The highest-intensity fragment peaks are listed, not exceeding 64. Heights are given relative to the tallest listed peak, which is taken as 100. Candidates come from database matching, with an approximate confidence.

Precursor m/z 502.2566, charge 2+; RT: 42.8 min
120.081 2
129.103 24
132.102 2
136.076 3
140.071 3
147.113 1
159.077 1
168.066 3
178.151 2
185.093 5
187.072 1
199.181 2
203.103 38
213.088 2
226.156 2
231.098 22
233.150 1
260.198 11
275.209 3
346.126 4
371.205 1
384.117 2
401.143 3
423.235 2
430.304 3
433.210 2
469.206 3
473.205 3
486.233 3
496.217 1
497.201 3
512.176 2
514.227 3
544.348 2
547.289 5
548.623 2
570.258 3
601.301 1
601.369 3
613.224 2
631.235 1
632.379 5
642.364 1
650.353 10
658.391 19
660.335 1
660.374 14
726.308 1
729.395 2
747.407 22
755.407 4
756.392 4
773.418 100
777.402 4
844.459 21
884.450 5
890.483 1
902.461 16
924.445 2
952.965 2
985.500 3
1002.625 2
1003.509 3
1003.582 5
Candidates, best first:
- TEDGGNGIKL, firm
Modified residues: none | Chemical formula: C41H70N12O17 | Calculated monoisotopic mass: 1002.4982 Da | Precursor mass error: +0.5 ppm | Explained intensity: 56% | Protein's organism: Homo sapiens | Stretches of unproven order: none
Fragment assignments:
773.418 y8
203.103 a2
231.098 b2
658.391 y7
902.461 y9
260.198 y2
884.450 y9-H2O
346.126 b3
756.392 y8-NH3
755.407 y8-H2O
601.369 y6
430.304 y4
1003.509 precursor
213.088 b2-H2O
132.102 y1
613.224 b7-H2O
544.348 y5
631.235 b7
726.308 b8-H2O

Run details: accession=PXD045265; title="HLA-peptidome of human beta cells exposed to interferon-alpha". Source organism: Homo sapiens. Sample details: strain: ECN90 beta-cell line; material: pancreatic beta cells; treatment: interferon-alpha; fraction: even HPLC fractions pool. Peptides analyzed as is, no protease digest. These spectra were measured on Q Exactive HF.